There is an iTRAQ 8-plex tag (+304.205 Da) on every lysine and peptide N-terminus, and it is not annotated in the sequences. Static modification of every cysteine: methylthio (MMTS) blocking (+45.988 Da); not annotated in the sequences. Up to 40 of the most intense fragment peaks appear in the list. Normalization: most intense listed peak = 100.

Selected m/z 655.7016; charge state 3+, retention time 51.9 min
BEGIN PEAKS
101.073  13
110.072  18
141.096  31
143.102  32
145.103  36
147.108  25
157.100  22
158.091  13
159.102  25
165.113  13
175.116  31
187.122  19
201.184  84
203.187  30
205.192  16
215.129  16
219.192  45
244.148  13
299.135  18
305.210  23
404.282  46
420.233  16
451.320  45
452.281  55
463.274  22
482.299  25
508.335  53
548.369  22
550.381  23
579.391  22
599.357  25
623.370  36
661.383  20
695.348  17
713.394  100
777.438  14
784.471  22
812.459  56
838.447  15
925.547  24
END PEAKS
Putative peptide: FFNVLTTNTDGK
Conf.: very high
Modified residues: only the fixed ones | Calculated monoisotopic mass: 1964.0829 Da | Error: +0.1 ppm | Intensity explained: 37% | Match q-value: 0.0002 | Observed mass: 1964.083 Da | Order not shown by the fragments: N8-T9
Peak annotations: {"y1": 451.320, "b1": 452.281, "y2": 508.335, "b2": 599.357, "y3": 623.370, "b3": 713.394, "a4": 784.471, "b4": 812.459, "y5": 838.447, "b5": 925.547}

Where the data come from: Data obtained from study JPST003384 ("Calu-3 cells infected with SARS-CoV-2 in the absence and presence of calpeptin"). The sample analysed here came from Homo sapiens. Sample details: strain: Calu-3; material: cells. Peptides were produced with trypsin as the protease. MS instrument: TripleTOF 5600.